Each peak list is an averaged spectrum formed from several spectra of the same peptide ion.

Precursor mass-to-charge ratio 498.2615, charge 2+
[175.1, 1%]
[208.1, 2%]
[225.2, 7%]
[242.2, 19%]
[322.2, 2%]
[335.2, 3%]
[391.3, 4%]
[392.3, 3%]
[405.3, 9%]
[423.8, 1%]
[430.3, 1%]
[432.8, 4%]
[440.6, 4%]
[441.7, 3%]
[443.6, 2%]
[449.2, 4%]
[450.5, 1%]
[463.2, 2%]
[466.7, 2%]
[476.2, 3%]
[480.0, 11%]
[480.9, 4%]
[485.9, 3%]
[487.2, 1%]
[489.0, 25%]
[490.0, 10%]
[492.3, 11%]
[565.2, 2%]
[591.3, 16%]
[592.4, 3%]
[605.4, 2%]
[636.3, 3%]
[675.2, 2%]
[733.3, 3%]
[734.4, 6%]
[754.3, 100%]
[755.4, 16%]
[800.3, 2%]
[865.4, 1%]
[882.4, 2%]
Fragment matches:
- 391.3: y(3)
- 492.3: y(4)
- 591.3: y(5)
- 754.3: y(6)
- 242.2: b(2)
- 405.3: b(3)
- 605.4: b(5)
- 432.8: y(7)-18^2+
- 225.2: b(2)-17
- 592.4: y(5) 13C
- 755.4: y(6) 13C
Putative IDs:
* IQYVTTDR (high)
Molecular formula: C43H70N12O15
Calculated monoisotopic mass: 994.5084 Da
Intensity explained: 63%
From protein: Nucleoporin pom152 (pom152, O94385)
Organism: Schizosaccharomyces pombe
Order not shown by the fragments: I1-Q2, T6-R8

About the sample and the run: Sampled organism(s): Schizosaccharomyces pombe. Fragmentation | CID. Expect fragment mass errors of up to 0.5 m/z.